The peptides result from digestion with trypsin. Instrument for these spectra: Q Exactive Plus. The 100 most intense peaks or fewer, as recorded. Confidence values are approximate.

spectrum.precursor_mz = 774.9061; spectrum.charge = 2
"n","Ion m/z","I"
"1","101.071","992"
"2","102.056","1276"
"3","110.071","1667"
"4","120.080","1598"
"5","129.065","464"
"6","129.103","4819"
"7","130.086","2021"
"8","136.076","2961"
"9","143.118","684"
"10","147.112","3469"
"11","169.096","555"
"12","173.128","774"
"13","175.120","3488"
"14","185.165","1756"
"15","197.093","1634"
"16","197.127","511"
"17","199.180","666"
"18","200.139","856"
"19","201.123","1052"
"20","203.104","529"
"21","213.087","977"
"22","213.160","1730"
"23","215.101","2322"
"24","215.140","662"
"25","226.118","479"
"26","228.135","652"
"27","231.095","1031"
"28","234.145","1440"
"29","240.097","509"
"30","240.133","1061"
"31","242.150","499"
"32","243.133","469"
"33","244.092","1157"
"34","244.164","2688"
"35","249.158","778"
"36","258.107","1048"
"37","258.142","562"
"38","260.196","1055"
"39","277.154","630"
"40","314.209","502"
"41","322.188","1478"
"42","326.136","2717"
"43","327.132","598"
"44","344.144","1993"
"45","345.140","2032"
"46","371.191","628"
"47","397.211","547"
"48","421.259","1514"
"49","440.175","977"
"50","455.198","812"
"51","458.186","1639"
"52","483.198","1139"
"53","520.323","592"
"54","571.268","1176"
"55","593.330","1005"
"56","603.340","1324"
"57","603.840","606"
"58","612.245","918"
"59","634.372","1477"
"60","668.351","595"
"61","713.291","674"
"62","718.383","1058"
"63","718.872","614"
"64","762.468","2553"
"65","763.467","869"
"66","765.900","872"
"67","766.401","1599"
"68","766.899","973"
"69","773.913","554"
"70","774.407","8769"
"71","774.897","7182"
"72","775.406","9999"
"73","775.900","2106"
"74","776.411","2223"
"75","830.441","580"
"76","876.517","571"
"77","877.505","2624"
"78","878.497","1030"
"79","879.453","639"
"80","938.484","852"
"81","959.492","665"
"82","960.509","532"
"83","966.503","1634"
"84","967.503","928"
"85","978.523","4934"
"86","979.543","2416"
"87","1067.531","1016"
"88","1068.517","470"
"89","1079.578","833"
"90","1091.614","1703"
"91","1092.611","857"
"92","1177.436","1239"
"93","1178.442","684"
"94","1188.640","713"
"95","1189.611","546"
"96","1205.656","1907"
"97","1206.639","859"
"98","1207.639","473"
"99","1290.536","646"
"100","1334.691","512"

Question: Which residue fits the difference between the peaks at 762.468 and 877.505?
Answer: The distance between the peaks is 115.037, which fits the residue mass of aspartate (D), 115.027.

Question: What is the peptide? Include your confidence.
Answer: [Acetyl]-ATENLTDKNVVFR 99%

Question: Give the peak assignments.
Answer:
* 102.056 = imm. E
* 120.080 = imm. F
* 175.120 = y1
* 197.093 = b2-H2O
* 215.101 = b2
* 322.188 = y2
* 326.136 = b3-H2O
* 327.132 = int. TEN-H2O
* 344.144 = b3
* 345.140 = int. TEN
* 421.259 = y3
* 440.175 = b4-H2O
* 458.186 = b4
* 520.323 = y4
* 571.268 = b5
* 603.340 = y10^2
* 603.840 = y10^2 M+1
* 634.372 = y5
* 718.383 = y12^2
* 762.468 = y6
* 763.467 = y6 M+1
* 765.900 = prec-H2O^2
* 766.401 = prec-NH3^2
* 766.899 = prec-NH3^2 M+1
* 877.505 = y7
* 960.509 = y8-H2O
* 978.523 = y8
* 1091.614 = y9
* 1092.611 = y9 M+1
* 1188.640 = y10-NH3
* 1205.656 = y10
* 1334.691 = y11

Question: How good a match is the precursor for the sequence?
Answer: Against the calculated m/z of 774.9045, the error is +2.1 ppm.

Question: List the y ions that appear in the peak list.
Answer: y1, y2, y3, y4, y5, y6, y7, y8, y9, y10, y11 and y12.

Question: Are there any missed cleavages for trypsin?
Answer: Yes; the enzyme missed 1, after K8.